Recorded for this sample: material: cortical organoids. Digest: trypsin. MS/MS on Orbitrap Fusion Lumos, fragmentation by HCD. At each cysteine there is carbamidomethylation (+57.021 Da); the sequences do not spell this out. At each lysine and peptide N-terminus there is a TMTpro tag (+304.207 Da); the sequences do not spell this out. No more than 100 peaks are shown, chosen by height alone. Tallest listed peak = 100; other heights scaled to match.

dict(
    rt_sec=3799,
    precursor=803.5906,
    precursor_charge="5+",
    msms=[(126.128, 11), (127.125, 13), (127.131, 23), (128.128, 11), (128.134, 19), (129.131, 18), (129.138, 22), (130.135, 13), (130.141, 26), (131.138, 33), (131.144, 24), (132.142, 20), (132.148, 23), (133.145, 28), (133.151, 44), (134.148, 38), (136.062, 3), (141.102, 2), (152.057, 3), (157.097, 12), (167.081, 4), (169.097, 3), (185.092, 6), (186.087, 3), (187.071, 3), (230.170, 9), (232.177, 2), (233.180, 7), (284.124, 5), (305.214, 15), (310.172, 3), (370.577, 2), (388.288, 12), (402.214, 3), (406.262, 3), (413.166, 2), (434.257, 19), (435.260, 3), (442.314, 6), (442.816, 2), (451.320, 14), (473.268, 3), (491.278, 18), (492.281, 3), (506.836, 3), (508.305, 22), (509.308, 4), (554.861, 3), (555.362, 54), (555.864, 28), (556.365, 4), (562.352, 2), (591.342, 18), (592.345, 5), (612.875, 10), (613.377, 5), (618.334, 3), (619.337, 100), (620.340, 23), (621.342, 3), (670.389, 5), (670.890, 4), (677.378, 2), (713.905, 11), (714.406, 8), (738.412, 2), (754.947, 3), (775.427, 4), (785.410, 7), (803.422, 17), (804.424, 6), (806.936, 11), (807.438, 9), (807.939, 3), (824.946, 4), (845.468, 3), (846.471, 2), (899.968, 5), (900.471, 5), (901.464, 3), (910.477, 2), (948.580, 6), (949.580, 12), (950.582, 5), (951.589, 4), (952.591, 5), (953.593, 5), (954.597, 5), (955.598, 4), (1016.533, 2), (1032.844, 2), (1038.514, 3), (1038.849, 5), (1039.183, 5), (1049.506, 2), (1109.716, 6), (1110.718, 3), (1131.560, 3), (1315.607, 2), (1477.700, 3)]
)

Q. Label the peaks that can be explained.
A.
451.320 y1 +K
442.314 y2^2+ +K
506.836 y3^2+ +E
1109.716 y4 +P
555.362 y4^2+
370.577 y4^3+
612.875 y5^2+ +D
670.389 y6^2+ +D
713.905 y7^2+ +S
806.936 y9^2+ +GE
899.968 y11^2+ +GE
434.257 b1 +E
491.278 b2 +G
619.337 b3 +Q
1049.506 y14-H3PO4^2+
473.268 b2-H2O
785.410 b5-H2O
406.262 a1
591.342 a3
141.102 internal-PA-CO
157.097 internal-PS-CO
167.081 internal-PS-H2O
169.097 internal-PA
185.092 internal-PS
186.087 internal-GQ
187.071 internal-AD
284.124 internal-PAD
413.166 internal-PADE
562.352 internal-EK
677.378 internal-DEK
845.468 internal-PADEK
305.214 intact tag
126.128 tag reporter
127.125 tag reporter
127.131 tag reporter
128.128 tag reporter
128.134 tag reporter
129.131 tag reporter
129.138 tag reporter
130.135 tag reporter
130.141 tag reporter
131.138 tag reporter
131.144 tag reporter
132.142 tag reporter
132.148 tag reporter
133.145 tag reporter
133.151 tag reporter
134.148 tag reporter
435.260 b1 isotope
442.816 y2^2+ isotope
492.281 b2 isotope
555.864 y4^2+ isotope
556.365 y4^2+ 2nd isotope
592.345 a3 isotope
613.377 y5^2+ isotope
620.340 b3 isotope
621.342 b3 2nd isotope
670.890 y6^2+ isotope
714.406 y7^2+ isotope
807.438 y9^2+ isotope
807.939 y9^2+ 2nd isotope
846.471 internal-PADEK isotope
900.471 y11^2+ isotope
1110.718 y4 isotope

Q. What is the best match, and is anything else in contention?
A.
1) EGQPSPADEKGNDS[Phospho]DGEGESDDPEKK | 98%

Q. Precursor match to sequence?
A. Error in ppm: -0.1 (calculated m/z 803.5907).